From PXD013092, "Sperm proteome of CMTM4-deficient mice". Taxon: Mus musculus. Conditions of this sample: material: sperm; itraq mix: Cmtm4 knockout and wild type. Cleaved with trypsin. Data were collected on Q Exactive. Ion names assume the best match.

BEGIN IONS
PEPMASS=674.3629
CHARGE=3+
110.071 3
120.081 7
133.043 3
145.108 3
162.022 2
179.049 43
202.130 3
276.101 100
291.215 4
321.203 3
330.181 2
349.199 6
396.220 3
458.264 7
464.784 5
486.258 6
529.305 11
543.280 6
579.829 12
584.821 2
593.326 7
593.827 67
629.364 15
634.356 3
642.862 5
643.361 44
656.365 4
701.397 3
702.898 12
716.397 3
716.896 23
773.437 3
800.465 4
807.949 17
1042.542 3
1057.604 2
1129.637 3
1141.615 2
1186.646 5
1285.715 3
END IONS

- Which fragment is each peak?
  179.049: y1 | 276.101: y2 | 202.130: b1 | 349.199: b2 | 486.258: b3 | 543.280: b4 | 656.365: b5 | 464.784: b6(2+) | 1057.604: b7 | 529.305: b7(2+) | 1186.646: b8 | 593.827: b8(2+) | 1285.715: b9 | 643.361: b9(2+) | 716.896: b10(2+) | 773.437: b11(2+) | 584.821: b8-H2O(2+) | 634.356: b9-H2O(2+) | 807.949: b12-H2O(2+) | 321.203: a2 | 458.264: a3 | 110.071: immonium H | 120.081: immonium F | 133.043: immonium C(cam) | 145.108: whole tag

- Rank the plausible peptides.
  (+144.10)-GFHGIK(+144.10)EEVFLSIPC(+57.02) (very strong)

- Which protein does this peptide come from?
  L-lactate dehydrogenase C chain (Ldhc, P00342), residues 279 to 293.

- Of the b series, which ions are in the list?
  b1, b2, b3, b4, b5, b6, b7, b8, b9, b10 and b11.

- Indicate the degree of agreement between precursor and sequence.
  Calculated m/z 674.3638 implies an error of -1.3 ppm.

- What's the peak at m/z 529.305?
  That peak, m/z 529.305, is b7(2+): the first 7 residues (GFHGIKE), charge 2+.